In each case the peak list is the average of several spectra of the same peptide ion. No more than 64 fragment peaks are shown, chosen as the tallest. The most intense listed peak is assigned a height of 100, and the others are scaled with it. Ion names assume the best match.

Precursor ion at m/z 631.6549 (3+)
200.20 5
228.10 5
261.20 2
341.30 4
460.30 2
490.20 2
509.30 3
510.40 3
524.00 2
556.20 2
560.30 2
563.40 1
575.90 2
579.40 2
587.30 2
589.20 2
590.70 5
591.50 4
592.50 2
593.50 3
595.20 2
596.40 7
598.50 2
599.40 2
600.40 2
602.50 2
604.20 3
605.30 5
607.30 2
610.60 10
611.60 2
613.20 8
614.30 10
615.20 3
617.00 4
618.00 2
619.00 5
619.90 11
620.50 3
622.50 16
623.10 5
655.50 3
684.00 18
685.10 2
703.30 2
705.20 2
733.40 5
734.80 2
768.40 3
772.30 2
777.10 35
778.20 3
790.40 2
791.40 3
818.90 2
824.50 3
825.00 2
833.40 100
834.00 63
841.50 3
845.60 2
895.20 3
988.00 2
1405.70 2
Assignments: y11 2+ (619.90), y13 2+ (684.00), y14 2+ (733.40), y15 2+ (777.10), y16 2+ (833.40), b2 (228.10), b3 (341.30), y11-H2O 2+ (610.60), y16-H2O 2+ (824.50), b5-H2O (509.30), a2 (200.20)
Proposed peptide: NIISVGAGSYHSFAIDNK
Est. probability: 99%
Bond coverage: 5 of 17
From protein: Protein pim1 (pim1, P28745)

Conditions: Sample source (organism): Schizosaccharomyces pombe. Fragmentation mode: CID. Expect fragment mass errors of up to 0.5 m/z.